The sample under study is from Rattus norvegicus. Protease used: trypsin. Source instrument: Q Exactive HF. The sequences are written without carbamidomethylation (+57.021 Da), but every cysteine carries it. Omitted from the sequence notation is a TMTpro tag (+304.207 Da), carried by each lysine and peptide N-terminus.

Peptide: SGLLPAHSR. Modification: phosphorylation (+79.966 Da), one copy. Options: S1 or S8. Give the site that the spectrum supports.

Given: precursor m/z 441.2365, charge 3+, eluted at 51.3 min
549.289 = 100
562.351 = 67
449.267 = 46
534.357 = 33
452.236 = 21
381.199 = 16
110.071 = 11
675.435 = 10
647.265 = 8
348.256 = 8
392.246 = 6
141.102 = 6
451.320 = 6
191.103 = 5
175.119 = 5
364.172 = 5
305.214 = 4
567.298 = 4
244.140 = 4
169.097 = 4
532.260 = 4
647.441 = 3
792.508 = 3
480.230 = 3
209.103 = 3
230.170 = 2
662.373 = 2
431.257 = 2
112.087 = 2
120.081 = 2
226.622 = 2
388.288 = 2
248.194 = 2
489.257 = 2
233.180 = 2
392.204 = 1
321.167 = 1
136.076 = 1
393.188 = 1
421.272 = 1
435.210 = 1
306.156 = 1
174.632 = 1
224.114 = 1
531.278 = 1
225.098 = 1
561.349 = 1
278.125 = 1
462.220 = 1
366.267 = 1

SGLLPAHS(ph)R, with S8 as the site. A fit to b2 at 449.267, b3 at 562.351 and b4 at 675.435 is obtained with S8 and not with S1.

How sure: almost certain, 99%
Labelled peaks: 110.07 [imm. H], 112.09 [imm. R-NH3], 141.10 [internal PA-CO], 169.10 [internal PA], 175.12 [y1], 191.10 [y3-H3PO4^2], 209.10 [internal AH], 226.62 [y4-H3PO4^2], 244.14 [y2-H3PO4], 305.21 [intact tag], 306.16 [internal PAH], 381.20 [y3-H3PO4], 392.25 [b1], 421.27 [a2], 431.26 [b2-H2O], 449.27 [b2], 452.24 [y4-H3PO4], 534.36 [a3], 549.29 [y5-H3PO4], 562.35 [b3], 647.27 [y5], 647.44 [a4], 662.37 [y6-H3PO4], 675.44 [b4]